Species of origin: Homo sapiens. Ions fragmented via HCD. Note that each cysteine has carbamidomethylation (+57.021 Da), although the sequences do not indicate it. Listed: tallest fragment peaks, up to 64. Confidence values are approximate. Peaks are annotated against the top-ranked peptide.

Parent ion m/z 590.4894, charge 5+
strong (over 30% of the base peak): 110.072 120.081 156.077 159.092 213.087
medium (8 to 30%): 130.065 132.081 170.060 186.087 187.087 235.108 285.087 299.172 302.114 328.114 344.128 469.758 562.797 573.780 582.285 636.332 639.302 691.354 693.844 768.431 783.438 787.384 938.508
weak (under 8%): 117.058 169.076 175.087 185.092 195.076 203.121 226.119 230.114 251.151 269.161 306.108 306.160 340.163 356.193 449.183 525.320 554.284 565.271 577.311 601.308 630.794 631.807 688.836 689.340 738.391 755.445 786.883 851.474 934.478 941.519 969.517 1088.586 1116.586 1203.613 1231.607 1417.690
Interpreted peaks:
156.077  y1 +H
269.161  y2 +L
356.193  y3 +S
582.285  y5 +PE
738.391  y6 +R
851.474  y7 +L
938.508  y8 +S
469.758  y8(2+)
562.797  y9(2+) +W
636.332  y10(2+) +F
693.844  y11(2+) +D
786.883  y12(2+) +W
1417.690  y23(2+)
340.163  b3 +NPQ
691.354  b6 +THL
934.478  b8 +KD
573.780  b10(2+) +PD
639.302  b11(2+) +M
688.836  b12(2+) +V
251.151  y2-H2O
554.284  y9-NH3(2+)
195.076  b2-NH3
565.271  b10-NH3(2+)
630.794  b11-NH3(2+)
185.092  internal DP-CO
213.087  internal DP
226.119  internal PQ
230.114  internal QT
302.114  internal WD
328.114  internal DPD
344.128  internal PDM
449.183  internal WDF
577.311  internal PQTHL
110.072  Imm-H
120.081  Imm-F
159.092  Imm-W
689.340  b12(2+) M+1
787.384  y12(2+) M+1
ID: NPQTHLKDPDMVWDFWSLRPESLH
Match probability: 99%
Not ruled out: -
Modified residues: none; Monoisotopic mass: 2947.4075 Da; Mass error: +1.0 ppm; Explained intensity: 71%; Cleavages seen: 17 of 23; Source protein: Catalase (CAT, P04040); Taxon: Homo sapiens; Neutral mass: 2947.411 Da; Order not shown by the fragments: P2-Q3, T4-L6, K7-D8, P9-D10, P20-E21